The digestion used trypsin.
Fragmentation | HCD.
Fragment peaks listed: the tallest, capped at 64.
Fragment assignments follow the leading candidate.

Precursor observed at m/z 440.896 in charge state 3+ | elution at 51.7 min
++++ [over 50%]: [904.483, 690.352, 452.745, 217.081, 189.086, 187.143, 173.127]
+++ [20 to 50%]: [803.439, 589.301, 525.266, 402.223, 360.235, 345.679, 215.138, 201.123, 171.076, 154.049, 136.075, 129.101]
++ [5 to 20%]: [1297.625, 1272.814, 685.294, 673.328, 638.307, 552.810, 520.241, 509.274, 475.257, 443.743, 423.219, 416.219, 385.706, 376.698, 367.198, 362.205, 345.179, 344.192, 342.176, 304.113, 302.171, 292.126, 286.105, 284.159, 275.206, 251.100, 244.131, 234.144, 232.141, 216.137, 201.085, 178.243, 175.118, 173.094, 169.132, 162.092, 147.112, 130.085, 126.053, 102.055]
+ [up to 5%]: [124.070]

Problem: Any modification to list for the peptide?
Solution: The answer is no.

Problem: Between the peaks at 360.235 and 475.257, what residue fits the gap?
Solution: The residue matching the gap of 115.022 is aspartate (D), residue mass 115.027.

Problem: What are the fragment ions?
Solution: 175.118 (y1); 232.141 (y2); 360.235 (y3); 475.257 (y4); 589.301 (y5); 690.352 (y6); 345.679 (y6^2+); 803.439 (y7); 402.223 (y7^2+); 904.483 (y8); 452.745 (y8^2+); 552.810 (y10^2+); 217.081 (b2); 304.113 (b3); 673.328 (y6-NH3); 443.743 (y8-H2O^2+); 286.105 (b3-H2O); 189.086 (a2); 173.127 (internal SI-CO); 187.143 (internal IT-CO); 201.123 (internal SI); 215.138 (internal IT); 244.131 (internal DK); 284.159 (internal SIT-H2O); 302.171 (internal SIT); 102.055 (Imm-E)

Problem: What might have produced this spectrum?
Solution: SESITITNDKGR
Chance of being right: 99%

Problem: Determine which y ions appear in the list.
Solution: y1, y2, y3, y4, y5, y6, y7, y8 and y10.